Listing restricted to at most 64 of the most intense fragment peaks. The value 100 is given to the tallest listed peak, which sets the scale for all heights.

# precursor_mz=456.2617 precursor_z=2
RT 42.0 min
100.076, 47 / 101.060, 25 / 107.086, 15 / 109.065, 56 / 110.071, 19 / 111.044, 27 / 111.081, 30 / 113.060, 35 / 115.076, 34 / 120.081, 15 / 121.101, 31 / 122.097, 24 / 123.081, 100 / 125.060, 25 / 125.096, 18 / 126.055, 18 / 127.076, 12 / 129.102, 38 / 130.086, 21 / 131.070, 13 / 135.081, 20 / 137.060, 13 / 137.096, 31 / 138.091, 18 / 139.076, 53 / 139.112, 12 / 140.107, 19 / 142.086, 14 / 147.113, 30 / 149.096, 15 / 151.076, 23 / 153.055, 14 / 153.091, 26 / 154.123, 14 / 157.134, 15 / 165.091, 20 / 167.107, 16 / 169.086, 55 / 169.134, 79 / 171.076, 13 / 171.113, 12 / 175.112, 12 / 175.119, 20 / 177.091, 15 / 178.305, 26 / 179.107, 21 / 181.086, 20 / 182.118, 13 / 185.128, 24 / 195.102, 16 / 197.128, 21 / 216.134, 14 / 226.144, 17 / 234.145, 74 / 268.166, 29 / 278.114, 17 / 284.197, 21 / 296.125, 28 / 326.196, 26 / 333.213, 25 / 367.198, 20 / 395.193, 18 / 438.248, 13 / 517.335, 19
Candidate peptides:
  (pyro)-QSPVALVSK (almost certain, 98%)
Chemical formula: C41H70N10O13 | Explained intensity: 19% | From protein: Alpha-carbonic anhydrase domain-containing protein (O3P69_006337, A0AAW0U5N0) | Location: 131-139
Interpreted peaks:
mz,ion
129.102,y1-H2O
130.086,y1-NH3
147.113,y1
171.076,a2
216.134,y2-H2O
234.145,y2
278.114,b3-H2O
296.125,b3
333.213,y3
367.198,a4
395.193,b4
517.335,y5

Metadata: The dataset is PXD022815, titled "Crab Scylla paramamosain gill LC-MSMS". The biological material was derived from Scylla paramamosain. Cleaved with trypsin. Precursors were fragmented using HCD; instrument: Orbitrap Fusion Lumos.